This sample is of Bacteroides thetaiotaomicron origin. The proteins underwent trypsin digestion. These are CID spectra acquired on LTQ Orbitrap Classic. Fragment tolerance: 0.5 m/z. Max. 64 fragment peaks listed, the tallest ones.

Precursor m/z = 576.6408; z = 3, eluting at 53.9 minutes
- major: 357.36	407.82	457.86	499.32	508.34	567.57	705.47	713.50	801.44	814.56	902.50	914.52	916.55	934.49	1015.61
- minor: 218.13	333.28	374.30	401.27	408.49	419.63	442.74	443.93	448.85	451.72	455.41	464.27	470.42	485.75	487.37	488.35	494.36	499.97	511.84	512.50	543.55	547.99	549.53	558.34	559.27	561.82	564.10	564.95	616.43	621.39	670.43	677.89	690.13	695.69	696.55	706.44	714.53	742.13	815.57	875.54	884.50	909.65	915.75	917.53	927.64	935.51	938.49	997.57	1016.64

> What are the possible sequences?
* VGREDLMITPELQAR 99%

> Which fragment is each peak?
713.50 -> y6 | 357.36 -> y6^2 | 508.34 -> b9^2 | 407.82 -> y7^2 | 814.56 -> y7 | 1015.61 -> b9 | 499.32 -> b9-18^2 | 801.44 -> b7 | 914.52 -> b8 | 457.86 -> b8^2 | 714.53 -> y6 iso1 | 487.37 -> y4 | 616.43 -> y5 | 815.57 -> y7 iso1 | 677.89 -> b12^2 | 374.30 -> y3 | 670.43 -> b6 | 927.64 -> y8 | 1016.64 -> b9 iso1 | 742.13 -> b13^2 | 401.27 -> b7^2 | 997.57 -> b9-18 | 621.39 -> b11^2 | 488.35 -> y4 iso1

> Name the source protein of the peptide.
Antitoxin (BatF92_48010, A0A174WRP9), residues 40 to 54.

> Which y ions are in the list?
y3, y4, y5, y6, y7 and y8.

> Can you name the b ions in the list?
b6, b7, b8, b9, b11, b12 and b13.